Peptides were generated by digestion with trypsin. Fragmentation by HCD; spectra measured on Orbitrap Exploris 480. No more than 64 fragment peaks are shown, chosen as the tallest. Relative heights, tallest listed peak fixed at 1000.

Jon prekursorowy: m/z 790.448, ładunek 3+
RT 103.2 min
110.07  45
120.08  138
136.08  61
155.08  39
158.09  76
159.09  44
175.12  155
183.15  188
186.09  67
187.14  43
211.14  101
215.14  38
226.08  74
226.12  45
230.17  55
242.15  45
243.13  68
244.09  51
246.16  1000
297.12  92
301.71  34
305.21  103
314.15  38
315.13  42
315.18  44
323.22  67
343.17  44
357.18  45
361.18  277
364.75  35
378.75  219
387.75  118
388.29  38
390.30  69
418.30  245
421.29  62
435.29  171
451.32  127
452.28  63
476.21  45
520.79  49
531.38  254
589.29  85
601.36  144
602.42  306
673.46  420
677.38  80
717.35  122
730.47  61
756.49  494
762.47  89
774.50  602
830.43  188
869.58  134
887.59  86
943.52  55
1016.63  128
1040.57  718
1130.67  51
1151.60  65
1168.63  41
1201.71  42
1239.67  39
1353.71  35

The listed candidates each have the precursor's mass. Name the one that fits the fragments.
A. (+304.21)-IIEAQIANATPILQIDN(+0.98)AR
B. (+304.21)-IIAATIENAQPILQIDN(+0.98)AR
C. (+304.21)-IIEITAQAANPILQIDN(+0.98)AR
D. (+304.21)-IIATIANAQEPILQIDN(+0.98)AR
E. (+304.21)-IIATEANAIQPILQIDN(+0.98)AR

(B)
b and y ions matched in the spectrum: 12 for A, 22 for B, 12 for C, 14 for D and 15 for E.

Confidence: almost certain
Ions assigned:
  175.12 y1+
  246.16 y2+
  361.18 y3+
  476.21 y4+
  589.29 y5+
  717.35 y6+
  830.43 y7+
  943.52 y8+
  1040.57 y9+
  520.79 y9++
  1168.63 y10+
  1239.67 y11+
  1353.71 y12+
  418.30 b1+
  531.38 b2+
  602.42 b3+
  673.46 b4+
  774.50 b5+
  887.59 b6+
  1016.63 b7+
  1130.67 b8+
  1201.71 b9+
  158.09 y1-NH3+
  343.17 y3-H2O+
  1151.60 y10-NH3+
  756.49 b5-H2O+
  869.58 b6-H2O+
  390.30 a1+
  183.15 PI-CO internal
  186.09 NA internal
  187.14 TI-CO internal
  211.14 PI internal
  215.14 TI internal
  226.08 EN-H2O internal
  226.12 QP internal
  242.15 LQ internal
  243.13 IE internal
  244.09 EN internal
  297.12 ENA-H2O internal
  314.15 NAQ internal
  315.13 ENA internal
  357.18 IEN internal
  452.28 QPIL internal
  305.21 tag ion